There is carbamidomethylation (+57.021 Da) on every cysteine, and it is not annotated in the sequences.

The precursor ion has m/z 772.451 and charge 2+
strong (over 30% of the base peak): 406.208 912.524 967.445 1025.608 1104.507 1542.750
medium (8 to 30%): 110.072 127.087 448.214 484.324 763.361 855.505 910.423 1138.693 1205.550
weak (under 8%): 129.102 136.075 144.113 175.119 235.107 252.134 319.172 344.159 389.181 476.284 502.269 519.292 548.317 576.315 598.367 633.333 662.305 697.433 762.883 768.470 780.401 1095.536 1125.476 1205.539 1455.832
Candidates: {"YAK[Carbamyl]ILGSAVNPVLR": "90%"}
Monoisotopic mass: 1542.8882 Da
Intensity explained: 45%
Bond coverage: 10 of 13
Order not shown by the fragments: Y1-A2, P11-L13
Labelled peaks: 136.08 imm. Y, 175.12 y1, 235.11 b2, 389.18 b3-17, 406.21 b3, 484.32 y4, 502.27 b4-17, 519.29 b4, 598.37 y5, 697.43 y6, 768.47 y7, 855.51 y8, 912.52 y9, 1025.61 y10, 1138.69 y11

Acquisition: Sampled organism(s): Pseudomonas aeruginosa BWHPSA046. Experimental condition: strain: PAO1; material: total cell lysate; extract: streptavidin enrichment of desthiobiotin-clicked proteins. The protease used was trypsin. Recorded on Q Exactive Plus. Charge deconvolution was applied to those fragments whose charge was readable.